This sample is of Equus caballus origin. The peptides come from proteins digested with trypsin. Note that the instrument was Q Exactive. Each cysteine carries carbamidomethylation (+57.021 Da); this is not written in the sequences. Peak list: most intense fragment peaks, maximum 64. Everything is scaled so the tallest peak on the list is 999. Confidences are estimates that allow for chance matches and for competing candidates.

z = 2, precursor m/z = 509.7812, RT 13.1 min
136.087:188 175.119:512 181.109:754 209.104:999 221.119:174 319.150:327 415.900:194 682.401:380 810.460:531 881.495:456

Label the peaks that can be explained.
- 175.119: y1
- 181.109: a2
- 209.104: b2
- 319.150: b3-H2O
- 682.401: y6
- 810.460: y7
- 881.495: y8

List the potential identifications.
HAQGTVLHR
Probability: 99%

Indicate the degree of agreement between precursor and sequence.
Compared with the calculated m/z (509.7807), the error amounts to +1.0 ppm.